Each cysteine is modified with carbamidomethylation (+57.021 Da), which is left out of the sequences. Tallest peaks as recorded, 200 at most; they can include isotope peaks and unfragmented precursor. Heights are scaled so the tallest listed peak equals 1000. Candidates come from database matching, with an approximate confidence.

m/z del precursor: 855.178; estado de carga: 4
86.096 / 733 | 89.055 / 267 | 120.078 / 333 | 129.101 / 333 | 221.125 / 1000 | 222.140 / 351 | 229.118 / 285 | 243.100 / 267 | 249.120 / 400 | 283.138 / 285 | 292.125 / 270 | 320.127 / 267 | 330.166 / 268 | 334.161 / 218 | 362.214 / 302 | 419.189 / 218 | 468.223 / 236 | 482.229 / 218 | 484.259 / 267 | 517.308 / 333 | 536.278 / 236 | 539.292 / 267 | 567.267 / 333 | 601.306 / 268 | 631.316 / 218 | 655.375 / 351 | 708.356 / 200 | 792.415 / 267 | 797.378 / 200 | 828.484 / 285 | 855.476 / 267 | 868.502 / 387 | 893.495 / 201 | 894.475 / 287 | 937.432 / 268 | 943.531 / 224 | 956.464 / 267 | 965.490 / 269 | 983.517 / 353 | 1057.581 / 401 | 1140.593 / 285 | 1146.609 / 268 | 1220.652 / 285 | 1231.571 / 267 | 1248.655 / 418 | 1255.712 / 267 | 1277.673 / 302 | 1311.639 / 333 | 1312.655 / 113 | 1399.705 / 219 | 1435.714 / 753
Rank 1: TFLAMLNHVLNVDGFYFSTTYDLTHTLQR - fairly confident
Monoisotopic mass: 3416.6863 Da
Explained intensity: 34%
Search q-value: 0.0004
Source protein: Phosphatidylinositol-3-phosphatase SAC1 (SACM1L, Q9NTJ5)
Fragment annotation:
221.125,a2+
1435.714,y12+
86.096,imm. L/I
249.120,b2+
868.502,y7+
983.517,y8+
120.078,imm. F
517.308,y4+
362.214,b3+
330.166,int DLT
1146.609,y9+
419.189,int VDGF

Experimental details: The sample was taken from Homo sapiens. Deep one-shot shotgun proteome profiling of an adult human dermal fibroblast cell line using a two-meter monolithic silica C18 capillary column without prefractionation. Triplicate measurements were merged to build a customised protein database for a project on iPS cells. Protein cleavage by trypsin. Acquired on TripleTOF 5600.